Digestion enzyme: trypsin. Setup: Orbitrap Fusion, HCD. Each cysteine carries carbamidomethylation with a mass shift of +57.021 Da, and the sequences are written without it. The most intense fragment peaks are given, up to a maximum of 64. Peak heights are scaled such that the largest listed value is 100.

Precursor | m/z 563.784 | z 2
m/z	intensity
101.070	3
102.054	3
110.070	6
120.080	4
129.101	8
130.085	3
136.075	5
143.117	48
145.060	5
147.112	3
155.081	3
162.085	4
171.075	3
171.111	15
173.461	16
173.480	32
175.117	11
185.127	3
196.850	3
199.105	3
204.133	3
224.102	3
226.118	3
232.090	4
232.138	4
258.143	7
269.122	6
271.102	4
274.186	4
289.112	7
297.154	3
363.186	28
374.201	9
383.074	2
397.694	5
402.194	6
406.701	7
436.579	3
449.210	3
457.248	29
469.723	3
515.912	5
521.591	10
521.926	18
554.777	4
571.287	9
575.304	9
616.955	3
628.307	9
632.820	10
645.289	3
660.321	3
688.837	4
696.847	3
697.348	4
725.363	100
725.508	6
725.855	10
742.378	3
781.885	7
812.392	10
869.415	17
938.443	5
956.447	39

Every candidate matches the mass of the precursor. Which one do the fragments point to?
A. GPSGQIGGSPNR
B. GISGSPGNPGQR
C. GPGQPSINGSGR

Answer B: GISGSPGNPGQR.

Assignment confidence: 0.99
Peak assignments:
| m/z | ion |
|---|---|
| 101.070 | immonium Q |
| 143.117 | a2 |
| 145.060 | internal-SG |
| 155.081 | internal-PG |
| 171.111 | b2 |
| 175.117 | y1 |
| 232.090 | internal-SGS |
| 258.143 | b3 |
| 269.122 | internal-PGN |
| 297.154 | b4-H2O |
| 363.186 | y7++ |
| 374.201 | a5 |
| 397.694 | y8-H2O++ |
| 402.194 | b5 |
| 406.701 | y8++ |
| 457.248 | y4 |
| 469.723 | y10-H2O++ |
| 554.777 | prec-H2O++ |
| 571.287 | y5 |
| 628.307 | y6 |
| 725.363 | y7 |
| 812.392 | y8 |
| 869.415 | y9 |
| 938.443 | y10-H2O |
| 956.447 | y10 |